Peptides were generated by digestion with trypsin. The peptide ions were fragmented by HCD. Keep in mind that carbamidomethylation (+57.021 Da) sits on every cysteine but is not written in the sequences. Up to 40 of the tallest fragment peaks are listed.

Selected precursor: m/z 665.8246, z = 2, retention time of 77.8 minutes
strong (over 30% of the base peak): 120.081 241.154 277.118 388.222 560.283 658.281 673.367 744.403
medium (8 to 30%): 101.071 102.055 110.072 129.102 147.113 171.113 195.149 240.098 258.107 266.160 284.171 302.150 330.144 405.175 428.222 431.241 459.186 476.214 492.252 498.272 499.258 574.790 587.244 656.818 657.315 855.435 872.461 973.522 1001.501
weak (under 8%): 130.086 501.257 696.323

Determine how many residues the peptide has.
Length: 11 residues.

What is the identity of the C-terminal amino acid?
K = lysine.

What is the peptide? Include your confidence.
1) (-17.03)-QAFEQALEFHK, probability 99%

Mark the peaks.
  147.113 y1
  284.171 y2
  431.241 y3
  560.283 y4
  673.367 y5
  744.403 y6
  872.461 y7
  1001.501 y8
  501.257 y8++
  574.790 y9++
  330.144 b3
  459.186 b4
  587.244 b5
  658.281 b6
  129.102 y1-H2O
  130.086 y1-NH3
  266.160 y2-H2O
  855.435 y7-NH3
  428.222 y7-NH3++
  492.252 y8-H2O++
  302.150 a3
  656.818 prec-H2O++
  657.315 prec-NH3++
  240.098 int(EQ-H2O)
  258.107 int(EQ)
  277.118 int(FE)
  405.175 int(FEQ)
  476.214 int(AFEQ)
  101.071 immonium Q
  102.055 immonium E
  110.072 immonium H
  120.081 immonium F

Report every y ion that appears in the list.
y1, y2, y3, y4, y5, y6, y7, y8 and y9.